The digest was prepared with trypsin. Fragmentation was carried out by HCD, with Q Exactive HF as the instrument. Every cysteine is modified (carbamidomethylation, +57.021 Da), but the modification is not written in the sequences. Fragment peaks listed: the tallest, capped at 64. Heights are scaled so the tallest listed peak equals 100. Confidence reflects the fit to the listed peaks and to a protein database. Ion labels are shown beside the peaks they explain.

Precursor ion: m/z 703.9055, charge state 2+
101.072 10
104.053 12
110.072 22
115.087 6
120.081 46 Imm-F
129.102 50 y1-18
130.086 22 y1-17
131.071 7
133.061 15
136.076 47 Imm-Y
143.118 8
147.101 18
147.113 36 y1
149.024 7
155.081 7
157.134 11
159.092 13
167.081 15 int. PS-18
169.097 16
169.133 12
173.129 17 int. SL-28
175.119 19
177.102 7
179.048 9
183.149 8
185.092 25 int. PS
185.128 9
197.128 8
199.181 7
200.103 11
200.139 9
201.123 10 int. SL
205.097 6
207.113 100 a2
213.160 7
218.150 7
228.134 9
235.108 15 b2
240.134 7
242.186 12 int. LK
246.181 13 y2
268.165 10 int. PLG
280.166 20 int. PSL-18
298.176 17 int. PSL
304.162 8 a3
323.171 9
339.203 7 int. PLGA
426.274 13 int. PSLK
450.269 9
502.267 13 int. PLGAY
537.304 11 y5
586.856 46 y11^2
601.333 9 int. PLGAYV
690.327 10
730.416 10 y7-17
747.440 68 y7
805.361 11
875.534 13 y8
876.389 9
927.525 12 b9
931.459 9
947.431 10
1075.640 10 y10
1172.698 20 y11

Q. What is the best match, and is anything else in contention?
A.
#1 SFPSLKPLGAYVK (high)

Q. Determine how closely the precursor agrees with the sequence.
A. Theory gives m/z 703.9057; the error is then -0.3 ppm.

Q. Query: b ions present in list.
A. b2 and b9.

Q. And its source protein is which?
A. Dynein axonemal heavy chain 7 (CHLRE_02g141606v5, A0A2K3E486), residues 3967 to 3979; the same sequence is also encoded elsewhere (other genes: 1).

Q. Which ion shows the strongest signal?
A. What appears at m/z 207.113 is a2, namely the first 2 residues (SF), charge 1+, minus CO.